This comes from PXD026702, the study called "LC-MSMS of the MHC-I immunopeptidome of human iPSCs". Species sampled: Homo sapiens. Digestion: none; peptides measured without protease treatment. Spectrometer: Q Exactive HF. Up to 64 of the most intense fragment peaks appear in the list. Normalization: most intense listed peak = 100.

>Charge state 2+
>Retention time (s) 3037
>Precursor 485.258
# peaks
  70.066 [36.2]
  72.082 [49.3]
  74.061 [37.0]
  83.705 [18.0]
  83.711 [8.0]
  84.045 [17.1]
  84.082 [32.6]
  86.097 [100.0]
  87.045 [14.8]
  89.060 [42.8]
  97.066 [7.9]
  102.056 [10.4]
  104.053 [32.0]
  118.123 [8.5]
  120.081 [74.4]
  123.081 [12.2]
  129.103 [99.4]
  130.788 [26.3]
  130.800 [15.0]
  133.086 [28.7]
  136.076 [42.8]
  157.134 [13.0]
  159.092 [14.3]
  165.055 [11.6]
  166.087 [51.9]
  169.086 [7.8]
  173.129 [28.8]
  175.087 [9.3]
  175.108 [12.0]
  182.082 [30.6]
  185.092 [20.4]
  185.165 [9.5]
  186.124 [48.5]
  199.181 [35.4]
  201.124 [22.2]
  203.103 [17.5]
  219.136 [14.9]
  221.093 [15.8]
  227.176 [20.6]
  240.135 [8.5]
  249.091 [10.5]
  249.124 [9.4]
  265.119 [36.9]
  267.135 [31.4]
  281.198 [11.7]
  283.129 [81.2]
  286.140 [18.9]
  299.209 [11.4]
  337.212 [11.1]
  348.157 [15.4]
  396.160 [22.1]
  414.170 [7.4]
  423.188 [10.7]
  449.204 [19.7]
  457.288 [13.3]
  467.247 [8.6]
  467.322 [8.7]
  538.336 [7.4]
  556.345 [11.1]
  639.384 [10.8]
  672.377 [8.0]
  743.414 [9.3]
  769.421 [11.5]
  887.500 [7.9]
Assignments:
72.082 imm(V)
74.061 imm(T)
84.082 imm(K-NH3)
86.097 imm(L/I)
104.053 imm(M)
120.081 imm(F)
166.087 y1
186.124 b2
249.124 y2-H2O
267.135 y2
281.198 b3-H2O
299.209 b3
348.157 internal TVM(+15.99)
396.160 y3-H2O
414.170 y3
449.204 internal TVM(+15.99)T
538.336 b6-H2O
556.345 b6
639.384 b7-CH4SO
Suggested sequence: GKIGTVM(+15.99)TF
How sure: 99%
PTMs: oxidation on M7
Explained intensity: 39%
Bond coverage: 5 of 8
Source protein: D-dopachrome decarboxylase (DDT, P30046)
Taxon: Homo sapiens